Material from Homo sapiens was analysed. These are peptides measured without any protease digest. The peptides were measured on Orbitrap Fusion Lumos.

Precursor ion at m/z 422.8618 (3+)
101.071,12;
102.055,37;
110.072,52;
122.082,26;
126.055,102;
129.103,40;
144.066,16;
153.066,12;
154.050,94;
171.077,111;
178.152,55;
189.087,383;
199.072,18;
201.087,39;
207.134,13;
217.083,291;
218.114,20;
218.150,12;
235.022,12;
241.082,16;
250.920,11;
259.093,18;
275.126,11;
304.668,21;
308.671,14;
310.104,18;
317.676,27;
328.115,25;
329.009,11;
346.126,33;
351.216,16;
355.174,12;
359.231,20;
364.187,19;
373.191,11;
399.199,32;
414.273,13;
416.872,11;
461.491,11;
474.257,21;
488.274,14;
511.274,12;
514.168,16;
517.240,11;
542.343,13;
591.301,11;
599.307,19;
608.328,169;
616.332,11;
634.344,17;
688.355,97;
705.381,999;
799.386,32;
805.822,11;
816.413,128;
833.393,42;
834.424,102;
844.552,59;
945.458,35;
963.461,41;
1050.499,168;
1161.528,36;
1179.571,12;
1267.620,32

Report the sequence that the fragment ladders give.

With m/z 422.8618 and charge 3+, the precursor has a neutral mass of 1265.564 Da.

y ions, from the C-terminus, starting at water plus a proton (19.018):
y2 218.114: +199.096 = a gap (could be A + Q, in either order)
y3 355.174: +137.060 = H
y4 511.274: +156.100 = R
y5 608.328: +97.054 = P
y6 705.381: +97.053 = P
y7 834.424: +129.043 = E
y8 963.461: +129.037 = E
y9 1050.499: +87.038 = S
Mass difference, last y ion to MH+: 216.07 = a gap (could be D + T, or E + S, in either order)

What the steps support is {216.07}SEEPPRH{199.096}; they leave the rest open.

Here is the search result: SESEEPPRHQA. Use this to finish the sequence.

The gap of 216.07 is SE, calculated 216.075.
The gap of 199.096 is QA, calculated 199.096.
Its calculated mass is 1265.564 Da, and the precursor gives 1265.564.

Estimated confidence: firm
Fragment assignments:
101.071	imm. Q
102.055	imm. E
110.072	imm. H
189.087	a2
199.072	b2-H2O
201.087	y2-NH3
217.083	b2
218.114	y2
241.082	int. EE-H2O
259.093	int. EE
304.668	y5 2+
328.115	int. ESE-H2O
346.126	int. ESE
351.216	int. PPR
355.174	y3
488.274	int. PPRH
511.274	y4
517.240	y9-NH3 2+
591.301	y5-NH3
608.328	y5
616.332	int. PPRHQ
688.355	y6-NH3
705.381	y6
816.413	y7-H2O
834.424	y7
945.458	y8-H2O
963.461	y8
1050.499	y9
1161.528	y10-H2O